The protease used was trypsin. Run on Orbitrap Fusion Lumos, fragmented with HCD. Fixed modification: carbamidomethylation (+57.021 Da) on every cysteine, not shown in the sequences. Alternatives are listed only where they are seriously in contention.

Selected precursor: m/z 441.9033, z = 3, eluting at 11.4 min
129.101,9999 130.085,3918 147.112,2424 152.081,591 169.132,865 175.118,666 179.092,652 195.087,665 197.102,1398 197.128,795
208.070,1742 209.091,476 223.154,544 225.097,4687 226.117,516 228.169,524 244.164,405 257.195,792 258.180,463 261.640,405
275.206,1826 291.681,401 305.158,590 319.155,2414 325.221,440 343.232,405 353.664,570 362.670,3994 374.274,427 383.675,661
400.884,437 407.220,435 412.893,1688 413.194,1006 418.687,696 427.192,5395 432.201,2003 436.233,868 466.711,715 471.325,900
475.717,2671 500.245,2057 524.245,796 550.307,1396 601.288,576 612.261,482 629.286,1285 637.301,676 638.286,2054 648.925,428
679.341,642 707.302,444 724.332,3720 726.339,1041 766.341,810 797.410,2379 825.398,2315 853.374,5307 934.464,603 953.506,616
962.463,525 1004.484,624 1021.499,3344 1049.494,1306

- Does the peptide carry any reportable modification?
  Modifications to report: none.

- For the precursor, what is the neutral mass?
  1322.688 Da, which is the difference m/z − 1.00728 multiplied by 3.

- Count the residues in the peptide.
  It has 11 residues.

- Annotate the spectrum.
    147.112 y1
  275.206 y2
  374.274 y3
  471.325 y4
  550.307 y9²⁺
  412.893 y10³⁺
  225.097 b2
  305.158 b5²⁺
  724.332 b6
  362.670 b6²⁺
  853.374 b7
  427.192 b7²⁺
  475.717 b8²⁺
  1049.494 b9
  129.101 y1-H2O
  130.085 y1-NH3
  257.195 y2-H2O
  258.180 y2-NH3
  291.681 y5-H2O²⁺
  707.302 b6-NH3
  353.664 b6-H2O²⁺
  466.711 b8-H2O²⁺
  197.102 a2
  1021.499 a9
  169.132 int PV-CO
  197.128 int PV
  228.169 int VK
  325.221 int PVK
  500.245 int IRDD

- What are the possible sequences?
  SHIRDDEPVKK
How sure: very high, 99%
Also possible: none